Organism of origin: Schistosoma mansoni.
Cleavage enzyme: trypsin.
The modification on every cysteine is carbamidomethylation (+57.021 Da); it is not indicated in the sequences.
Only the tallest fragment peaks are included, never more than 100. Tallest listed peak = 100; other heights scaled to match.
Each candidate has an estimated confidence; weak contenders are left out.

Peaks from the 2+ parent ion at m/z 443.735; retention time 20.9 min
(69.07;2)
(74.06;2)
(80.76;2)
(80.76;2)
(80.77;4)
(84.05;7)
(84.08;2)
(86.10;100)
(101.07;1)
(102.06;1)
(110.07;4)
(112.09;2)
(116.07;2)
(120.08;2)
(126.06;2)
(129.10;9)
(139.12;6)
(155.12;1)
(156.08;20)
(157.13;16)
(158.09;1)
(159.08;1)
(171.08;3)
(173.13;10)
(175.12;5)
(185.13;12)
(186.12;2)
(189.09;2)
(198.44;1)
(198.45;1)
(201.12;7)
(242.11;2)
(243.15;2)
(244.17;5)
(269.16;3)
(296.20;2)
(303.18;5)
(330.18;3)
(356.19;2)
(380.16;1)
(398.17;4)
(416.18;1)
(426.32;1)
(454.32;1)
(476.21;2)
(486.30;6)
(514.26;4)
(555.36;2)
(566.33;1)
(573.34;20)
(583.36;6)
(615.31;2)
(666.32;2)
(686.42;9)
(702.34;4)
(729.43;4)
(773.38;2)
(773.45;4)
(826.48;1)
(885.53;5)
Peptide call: IASTASSIH, 99%
Modifications: none; Chemical formula: C37H63N11O14; Calculated monoisotopic mass: 885.4556 Da; Matched intensity: 59%; Backbone bonds with an ion: 7 of 8; Precursor neutral mass: 885.455 Da; Order taken from the database: A5-S6
Marked peaks: [(156.08, "y1 +H"), (269.16, "y2 +I"), (356.19, "y3 +S"), (514.26, "y5 +AS"), (615.31, "y6 +T"), (702.34, "y7 +S"), (773.38, "y8 +A"), (185.13, "b2 +IA"), (157.13, "a2"), (244.17, "a3"), (159.08, "int AS"), (171.08, "int ST-H2O"), (173.13, "int SI-CO"), (189.09, "int ST"), (201.12, "int SI"), (74.06, "imm T"), (86.10, "imm L/I"), (110.07, "imm H")]